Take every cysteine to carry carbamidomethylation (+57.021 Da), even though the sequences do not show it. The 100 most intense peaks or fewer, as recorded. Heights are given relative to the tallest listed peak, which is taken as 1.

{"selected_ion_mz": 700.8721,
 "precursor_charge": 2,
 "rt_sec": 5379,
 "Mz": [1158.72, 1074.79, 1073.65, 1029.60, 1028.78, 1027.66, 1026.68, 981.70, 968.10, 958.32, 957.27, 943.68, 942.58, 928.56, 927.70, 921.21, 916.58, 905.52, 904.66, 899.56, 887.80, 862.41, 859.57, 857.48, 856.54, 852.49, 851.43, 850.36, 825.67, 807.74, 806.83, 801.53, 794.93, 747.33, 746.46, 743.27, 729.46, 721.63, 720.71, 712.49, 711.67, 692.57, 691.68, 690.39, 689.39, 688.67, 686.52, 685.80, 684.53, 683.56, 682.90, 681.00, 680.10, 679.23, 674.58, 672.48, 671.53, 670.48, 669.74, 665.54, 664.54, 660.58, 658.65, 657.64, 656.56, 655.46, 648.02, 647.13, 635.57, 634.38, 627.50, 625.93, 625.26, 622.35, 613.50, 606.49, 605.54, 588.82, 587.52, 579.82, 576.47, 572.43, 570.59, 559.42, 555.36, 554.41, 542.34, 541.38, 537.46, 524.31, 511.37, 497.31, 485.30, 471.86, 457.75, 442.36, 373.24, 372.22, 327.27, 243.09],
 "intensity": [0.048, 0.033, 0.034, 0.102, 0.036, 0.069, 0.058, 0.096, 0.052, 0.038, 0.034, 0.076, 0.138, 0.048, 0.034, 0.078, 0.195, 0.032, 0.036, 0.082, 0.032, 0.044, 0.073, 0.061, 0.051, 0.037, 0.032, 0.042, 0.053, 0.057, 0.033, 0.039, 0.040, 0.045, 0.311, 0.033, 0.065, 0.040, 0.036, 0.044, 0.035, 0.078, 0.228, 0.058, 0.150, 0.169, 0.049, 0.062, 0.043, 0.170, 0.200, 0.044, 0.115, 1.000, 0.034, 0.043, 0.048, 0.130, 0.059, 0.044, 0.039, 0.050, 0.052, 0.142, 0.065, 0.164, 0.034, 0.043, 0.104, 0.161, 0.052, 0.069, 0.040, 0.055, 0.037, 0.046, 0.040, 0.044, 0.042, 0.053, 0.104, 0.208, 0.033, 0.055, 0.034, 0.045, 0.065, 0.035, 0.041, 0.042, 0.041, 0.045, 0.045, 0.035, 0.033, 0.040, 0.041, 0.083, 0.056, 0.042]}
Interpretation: LEELGLGLRK[Carbamyl]DD
Conf.: 85%
Could also be: something unlisted [15%]
Formula: C59H101N17O22
Monoisotopic mass: 1399.7307 Da
Precursor mass error: -0.8 ppm
Explained intensity: 26%
Cleavages seen: 9 of 11
Organism: Bacillus subtilis
Marked peaks:
372.22  b3+
485.30  b4+
524.31  b5-H2O+
542.34  b5+
576.47  y4+
634.38  b11++
655.46  b6+
656.56  b6+ iso1
689.39  y5+
690.39  y5+ iso1
712.49  b7+
729.46  y6-NH3+
746.46  y6+
747.33  y6+ iso1
859.57  y7+
899.56  y8-NH3+
916.58  y8+
981.70  b9+
1029.60  y9+
1158.72  y10+

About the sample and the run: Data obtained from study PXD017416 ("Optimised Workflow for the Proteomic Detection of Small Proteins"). Organism of origin: Bacillus subtilis subsp. subtilis str. 168. Conditions of this sample: strain: 168 trp+; material: cells; extract: Lys-C digest; method: LTQ Orbitrap Elite, CID. MS/MS fragmentation: CID. Fragment m/z values are accurate only to about 0.5.